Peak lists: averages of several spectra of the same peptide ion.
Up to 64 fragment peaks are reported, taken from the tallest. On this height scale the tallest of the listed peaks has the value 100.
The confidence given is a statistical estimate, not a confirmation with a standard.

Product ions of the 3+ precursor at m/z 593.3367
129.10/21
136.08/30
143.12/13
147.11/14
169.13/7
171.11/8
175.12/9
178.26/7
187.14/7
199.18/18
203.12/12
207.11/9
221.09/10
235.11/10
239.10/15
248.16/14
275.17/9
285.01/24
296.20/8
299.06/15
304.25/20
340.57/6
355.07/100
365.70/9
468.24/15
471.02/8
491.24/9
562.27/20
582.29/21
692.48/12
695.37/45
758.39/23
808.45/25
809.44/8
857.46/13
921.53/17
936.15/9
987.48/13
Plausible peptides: {"MLVM(ox)APVVLLINGYTK": "50%", "M(ox)LVMAPVVLLINGYTK": "45%"}
The doubt is over which residue is modified.
Source protein: Magnesium-transporting ATPase, P-type 1 (mgtA, P0ABB8) | Protein positions: 296-311 | Species: Escherichia coli
Interpreted peaks (first sequence):
ion	m/z
y(1)-H2O	129.10
imm. Y	136.08
y(1)	147.11
y(2)	248.16
internal PVV	296.20
y(4)	468.24
b(4)	491.24
b(5)	562.27
y(5)	582.29
y(6)	695.37
b(7)	758.39
y(7)	808.45
b(8)	857.46
y(8)	921.53

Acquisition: Sample from Escherichia coli. Ion dissociation was performed by HCD.